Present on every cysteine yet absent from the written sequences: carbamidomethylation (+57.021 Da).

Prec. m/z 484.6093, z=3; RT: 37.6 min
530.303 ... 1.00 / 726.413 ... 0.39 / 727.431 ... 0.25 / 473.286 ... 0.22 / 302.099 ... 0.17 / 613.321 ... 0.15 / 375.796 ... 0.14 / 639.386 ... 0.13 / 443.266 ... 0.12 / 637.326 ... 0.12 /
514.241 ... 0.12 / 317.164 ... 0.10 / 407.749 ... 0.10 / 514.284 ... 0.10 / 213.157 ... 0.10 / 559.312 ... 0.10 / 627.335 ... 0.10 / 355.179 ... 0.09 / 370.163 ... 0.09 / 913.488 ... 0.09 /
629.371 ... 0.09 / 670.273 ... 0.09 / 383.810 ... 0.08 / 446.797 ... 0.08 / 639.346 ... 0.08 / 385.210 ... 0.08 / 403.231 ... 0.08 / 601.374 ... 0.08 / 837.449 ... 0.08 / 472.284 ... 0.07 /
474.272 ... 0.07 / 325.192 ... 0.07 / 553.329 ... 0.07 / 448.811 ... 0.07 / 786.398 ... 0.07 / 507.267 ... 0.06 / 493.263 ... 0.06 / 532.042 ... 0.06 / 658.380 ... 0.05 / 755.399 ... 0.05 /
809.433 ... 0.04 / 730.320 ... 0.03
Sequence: VLLVDGEPVGAINR
How sure: 90%
Runners-up: -
Modifications: none
Chemical formula: C64H110N18O20
Calculated mass: 1450.8144 Da
Mass error: -5.7 ppm
Bonds covered: 5 of 13
Protein match: Glutathione synthetase (gshB, Q9ABS9)
Residues: 212-225
Measured neutral mass: 1450.806 Da
Residues the ladder does not order: V1-L2, L3-E7, A11-R14
Assignments:
530.303 ... 1.00 = y5 / 726.413 ... 0.39 = b7 / 727.431 ... 0.25 = unknown / 473.286 ... 0.22 = y4 / 302.099 ... 0.17 = int. DGE / 613.321 ... 0.15 = unknown / 375.796 ... 0.14 = unknown / 639.386 ... 0.13 = unknown / 443.266 ... 0.12 = unknown / 637.326 ... 0.12 = unknown /
514.241 ... 0.12 = unknown / 317.164 ... 0.10 = unknown / 407.749 ... 0.10 = unknown / 514.284 ... 0.10 = unknown / 213.157 ... 0.10 = b2 / 559.312 ... 0.10 = unknown / 627.335 ... 0.10 = unknown / 355.179 ... 0.09 = unknown / 370.163 ... 0.09 = unknown / 913.488 ... 0.09 = unknown /
629.371 ... 0.09 = y6 / 670.273 ... 0.09 = unknown / 383.810 ... 0.08 = unknown / 446.797 ... 0.08 = unknown / 639.346 ... 0.08 = unknown / 385.210 ... 0.08 = int. LVDG / 403.231 ... 0.08 = unknown / 601.374 ... 0.08 = unknown / 837.449 ... 0.08 = y8-H2O / 472.284 ... 0.07 = unknown /
474.272 ... 0.07 = unknown / 325.192 ... 0.07 = unknown / 553.329 ... 0.07 = unknown / 448.811 ... 0.07 = unknown / 786.398 ... 0.07 = unknown / 507.267 ... 0.06 = unknown / 493.263 ... 0.06 = unknown / 532.042 ... 0.06 = unknown / 658.380 ... 0.05 = unknown / 755.399 ... 0.05 = unknown /
809.433 ... 0.04 = unknown / 730.320 ... 0.03 = unknown

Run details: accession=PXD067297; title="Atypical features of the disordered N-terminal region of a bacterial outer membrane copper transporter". Biological source: Caulobacter vibrioides NA1000. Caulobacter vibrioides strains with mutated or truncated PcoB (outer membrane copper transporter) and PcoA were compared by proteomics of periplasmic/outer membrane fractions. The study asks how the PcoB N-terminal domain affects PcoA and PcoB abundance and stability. The sample: strain: NA1000; medium: PYE. enzyme=trypsin. Instrument used: timsTOF Pro.